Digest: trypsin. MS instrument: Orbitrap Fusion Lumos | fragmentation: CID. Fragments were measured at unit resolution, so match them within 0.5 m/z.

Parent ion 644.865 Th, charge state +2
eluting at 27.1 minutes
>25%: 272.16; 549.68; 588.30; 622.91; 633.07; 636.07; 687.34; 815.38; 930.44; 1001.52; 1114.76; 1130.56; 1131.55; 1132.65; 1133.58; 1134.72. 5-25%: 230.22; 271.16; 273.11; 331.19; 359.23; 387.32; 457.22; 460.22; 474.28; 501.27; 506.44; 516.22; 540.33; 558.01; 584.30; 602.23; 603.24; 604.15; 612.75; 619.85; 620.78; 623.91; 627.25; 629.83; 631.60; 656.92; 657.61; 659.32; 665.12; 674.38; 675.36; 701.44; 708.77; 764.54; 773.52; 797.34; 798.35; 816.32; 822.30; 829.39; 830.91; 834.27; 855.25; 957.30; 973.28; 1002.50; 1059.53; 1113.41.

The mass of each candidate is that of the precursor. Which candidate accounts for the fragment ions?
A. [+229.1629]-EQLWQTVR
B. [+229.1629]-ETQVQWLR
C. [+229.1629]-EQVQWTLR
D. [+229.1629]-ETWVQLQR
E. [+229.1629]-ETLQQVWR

Choice B ([+229.1629]-ETQVQWLR).

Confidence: 99%
Peak identities:
| m/z | ion |
|---|---|
| 271.16 | y_2-NH3 |
| 331.19 | a_1 |
| 359.23 | b_1 |
| 457.22 | y_3-NH3 |
| 460.22 | b_2 |
| 474.28 | y_3 |
| 584.30 | y_4-H2O |
| 588.30 | b_3 |
| 602.23 | y_4 |
| 636.07 | prec-H2O²⁺ |
| 659.32 | a_4 |
| 687.34 | b_4 |
| 701.44 | y_5 |
| 797.34 | b_5-H2O |
| 815.38 | b_5 |
| 816.32 | b_5 M+1 |
| 829.39 | y_6 |
| 930.44 | y_7 |
| 1001.52 | b_6 |
| 1002.50 | b_6 M+1 |